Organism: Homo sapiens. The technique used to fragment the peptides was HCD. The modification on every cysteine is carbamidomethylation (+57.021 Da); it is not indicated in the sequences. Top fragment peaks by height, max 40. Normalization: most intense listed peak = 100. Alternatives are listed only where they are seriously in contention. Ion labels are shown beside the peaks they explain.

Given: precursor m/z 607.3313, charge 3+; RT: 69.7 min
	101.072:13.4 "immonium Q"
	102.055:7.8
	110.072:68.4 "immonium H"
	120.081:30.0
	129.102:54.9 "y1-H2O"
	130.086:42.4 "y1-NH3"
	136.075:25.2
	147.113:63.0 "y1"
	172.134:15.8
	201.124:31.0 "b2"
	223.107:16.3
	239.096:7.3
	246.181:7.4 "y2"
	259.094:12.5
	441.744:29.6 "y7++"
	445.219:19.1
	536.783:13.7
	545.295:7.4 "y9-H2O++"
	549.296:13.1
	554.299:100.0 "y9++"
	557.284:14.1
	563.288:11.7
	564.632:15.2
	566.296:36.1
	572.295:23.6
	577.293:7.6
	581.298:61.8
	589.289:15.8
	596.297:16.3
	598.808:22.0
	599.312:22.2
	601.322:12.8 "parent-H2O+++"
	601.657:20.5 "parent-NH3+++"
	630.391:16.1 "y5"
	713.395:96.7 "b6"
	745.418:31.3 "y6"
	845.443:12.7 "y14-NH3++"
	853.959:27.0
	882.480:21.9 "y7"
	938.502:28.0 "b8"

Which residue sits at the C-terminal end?
It is lysine (K).

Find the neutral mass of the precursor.
With 1.00728 as the proton mass, (m/z − 1.00728) × 3 = 1818.972 Da.

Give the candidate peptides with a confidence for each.
LSQLRDPQHDLDRVK - near certain, 99%

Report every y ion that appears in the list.
y1, y2, y5, y6, y7 and y9.

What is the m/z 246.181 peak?
You are looking at y2 at m/z 246.181, which corresponds to the last 2 residues (VK), charge 1+.

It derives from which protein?
Putative cytochrome b-c1 complex subunit Rieske-like protein 1 (UQCRFS1P1, P0C7P4), residues 201 to 215 (not unique: other genes encoding it, 1).

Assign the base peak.
Identity of m/z 554.299: y9++ - the last 9 residues (PQHDLDRVK), charge 2+.